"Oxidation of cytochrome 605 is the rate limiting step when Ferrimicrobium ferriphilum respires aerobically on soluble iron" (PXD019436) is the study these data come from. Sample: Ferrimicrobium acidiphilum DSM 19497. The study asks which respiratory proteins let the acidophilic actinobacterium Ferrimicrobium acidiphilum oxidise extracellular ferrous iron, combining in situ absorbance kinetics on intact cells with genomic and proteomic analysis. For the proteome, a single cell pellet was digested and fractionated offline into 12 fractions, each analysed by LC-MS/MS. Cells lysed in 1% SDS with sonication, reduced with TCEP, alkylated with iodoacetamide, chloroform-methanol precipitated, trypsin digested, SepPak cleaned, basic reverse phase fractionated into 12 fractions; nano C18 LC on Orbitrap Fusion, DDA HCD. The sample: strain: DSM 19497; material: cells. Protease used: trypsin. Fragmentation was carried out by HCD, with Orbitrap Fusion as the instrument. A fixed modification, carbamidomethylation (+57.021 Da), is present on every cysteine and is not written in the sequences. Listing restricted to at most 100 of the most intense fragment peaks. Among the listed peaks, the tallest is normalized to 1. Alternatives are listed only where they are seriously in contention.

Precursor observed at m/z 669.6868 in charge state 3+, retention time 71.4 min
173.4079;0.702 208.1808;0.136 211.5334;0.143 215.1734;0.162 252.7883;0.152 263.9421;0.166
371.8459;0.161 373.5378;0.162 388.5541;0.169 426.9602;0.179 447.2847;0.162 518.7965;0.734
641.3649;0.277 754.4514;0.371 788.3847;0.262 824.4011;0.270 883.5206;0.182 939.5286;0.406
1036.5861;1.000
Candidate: FPMTFTVFPGQLFSLFK
P(correct): 0.90
Other contenders: none in contention
PTMs: none
Precursor error: +0.5 ppm
Matched intensity: 53%
Backbone bonds with an ion: 5 of 16
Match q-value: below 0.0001
Protein match: Leucine-specific-binding protein (livK, A0A0D8FQH3)
Taxon: Ferrimicrobium acidiphilum
Observed mass: 2006.039 Da
Interpreted peaks: [(1036.5861, "y9"), (518.7965, "y9++"), (939.5286, "y8"), (754.4514, "y6"), (641.3649, "y5"), (824.4011, "b7")]